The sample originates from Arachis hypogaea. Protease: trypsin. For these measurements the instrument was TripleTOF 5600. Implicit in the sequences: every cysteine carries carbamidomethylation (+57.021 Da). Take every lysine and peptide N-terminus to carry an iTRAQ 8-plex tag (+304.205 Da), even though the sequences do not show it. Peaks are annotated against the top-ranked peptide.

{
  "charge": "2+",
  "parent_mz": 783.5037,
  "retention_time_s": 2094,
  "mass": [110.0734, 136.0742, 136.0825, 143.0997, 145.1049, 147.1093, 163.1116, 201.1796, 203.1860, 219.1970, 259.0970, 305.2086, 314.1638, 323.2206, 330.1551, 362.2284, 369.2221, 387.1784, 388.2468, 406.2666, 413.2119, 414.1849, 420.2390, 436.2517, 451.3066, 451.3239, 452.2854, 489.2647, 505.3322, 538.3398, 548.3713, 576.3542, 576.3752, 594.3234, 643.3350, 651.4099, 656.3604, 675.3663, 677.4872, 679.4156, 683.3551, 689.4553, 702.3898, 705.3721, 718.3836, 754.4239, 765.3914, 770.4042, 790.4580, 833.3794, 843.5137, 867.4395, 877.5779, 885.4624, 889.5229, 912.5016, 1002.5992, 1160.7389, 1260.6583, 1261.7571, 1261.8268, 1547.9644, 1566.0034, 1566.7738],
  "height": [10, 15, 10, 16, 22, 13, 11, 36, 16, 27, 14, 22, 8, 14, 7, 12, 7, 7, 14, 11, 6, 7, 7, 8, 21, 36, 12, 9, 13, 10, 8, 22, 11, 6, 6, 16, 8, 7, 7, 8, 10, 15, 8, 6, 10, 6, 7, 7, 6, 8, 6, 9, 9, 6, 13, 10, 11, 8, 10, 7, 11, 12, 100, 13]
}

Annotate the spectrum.
406.27: b1
451.32: y1
505.33: b2
548.37: a3
576.38: b3
677.49: y3
689.46: b4
877.58: y5
889.52: b6
1002.60: b7
1160.74: y8

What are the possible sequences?
TVAIAEILK - 99%

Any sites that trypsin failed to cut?
None.

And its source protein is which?
DNA/RNA-binding protein Alba-like domain-containing protein (Ahy_B04g072291, A0A444ZMX2), residues 60 to 68; number of other genes with the same peptide: 1.

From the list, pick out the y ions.
y1, y3, y5 and y8.